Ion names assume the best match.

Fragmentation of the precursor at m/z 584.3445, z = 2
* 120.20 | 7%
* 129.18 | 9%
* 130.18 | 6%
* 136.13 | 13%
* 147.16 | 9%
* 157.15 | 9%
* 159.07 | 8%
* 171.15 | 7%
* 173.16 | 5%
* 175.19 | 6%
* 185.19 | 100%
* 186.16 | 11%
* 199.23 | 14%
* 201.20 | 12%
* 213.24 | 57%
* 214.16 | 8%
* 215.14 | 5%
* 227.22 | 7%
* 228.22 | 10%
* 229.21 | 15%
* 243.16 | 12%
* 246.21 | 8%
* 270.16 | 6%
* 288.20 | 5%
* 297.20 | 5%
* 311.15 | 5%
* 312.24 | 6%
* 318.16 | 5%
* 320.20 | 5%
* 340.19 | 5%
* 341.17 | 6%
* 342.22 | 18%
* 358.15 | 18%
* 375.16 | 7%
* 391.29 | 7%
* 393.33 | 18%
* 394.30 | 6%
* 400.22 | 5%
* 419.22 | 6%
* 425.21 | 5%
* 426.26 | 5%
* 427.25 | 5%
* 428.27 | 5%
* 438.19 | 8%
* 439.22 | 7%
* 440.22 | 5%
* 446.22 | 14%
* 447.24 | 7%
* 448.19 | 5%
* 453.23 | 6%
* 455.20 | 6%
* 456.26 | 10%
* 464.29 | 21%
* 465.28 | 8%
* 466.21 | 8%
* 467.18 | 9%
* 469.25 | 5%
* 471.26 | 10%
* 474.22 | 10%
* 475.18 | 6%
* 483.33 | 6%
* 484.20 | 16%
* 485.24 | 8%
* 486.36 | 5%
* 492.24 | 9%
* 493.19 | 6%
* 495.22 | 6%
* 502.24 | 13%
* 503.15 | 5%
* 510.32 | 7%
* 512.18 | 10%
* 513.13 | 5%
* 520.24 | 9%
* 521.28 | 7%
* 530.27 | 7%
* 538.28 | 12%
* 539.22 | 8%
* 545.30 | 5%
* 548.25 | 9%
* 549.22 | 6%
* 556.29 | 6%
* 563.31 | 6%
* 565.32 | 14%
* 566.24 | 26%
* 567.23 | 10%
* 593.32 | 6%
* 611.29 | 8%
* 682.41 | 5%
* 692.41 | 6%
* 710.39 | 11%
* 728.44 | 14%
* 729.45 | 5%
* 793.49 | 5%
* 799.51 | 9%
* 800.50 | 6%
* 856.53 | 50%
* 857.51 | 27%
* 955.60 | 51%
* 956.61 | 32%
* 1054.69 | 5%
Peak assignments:
m/z 120.20: imm. F
m/z 129.18: y1-H2O
m/z 136.13: imm. Y
m/z 147.16: y1
m/z 185.19: a2
m/z 213.24: b2
m/z 228.22: y2-H2O
m/z 229.21: y2-NH3
m/z 246.21: y2
m/z 312.24: b3
m/z 393.33: y3
m/z 394.30: y3 isotope
m/z 464.29: y4
m/z 465.28: y4 isotope
m/z 565.32: y5
m/z 728.44: y6
m/z 729.45: y6 isotope
m/z 799.51: y7
m/z 800.50: y7 isotope
m/z 856.53: y8
m/z 857.51: y8 isotope
m/z 955.60: y9
m/z 956.61: y9 isotope
m/z 1054.69: y10
Interpretation: LVVGAYTAFVK
ID confidence: very strong
Theoretical neutral mass: 1166.6699 Da
Intensity explained: 46%
Cleavages seen: 10 of 10
Source protein: Uncharacterized protein (Tb07.27E10.570, Q57ZG1)
Location: 1120-1130
Species: Trypanosoma brucei
Stretches of unproven order: none

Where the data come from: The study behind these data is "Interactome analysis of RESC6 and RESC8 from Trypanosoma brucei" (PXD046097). This one is from Trypanosoma brucei. Sample details: strain: procyclic form 29-13; material: mitochondrial extract; extract: streptavidin pulldown of biotinylated proteins; genotype: RESC6-TurboID, RESC14 RNAi. Enzymatic digestion was performed using trypsin. MS instrument: Orbitrap Fusion Lumos | fragmentation: HCD. Fragments were measured at unit resolution, so match them within 0.5 m/z.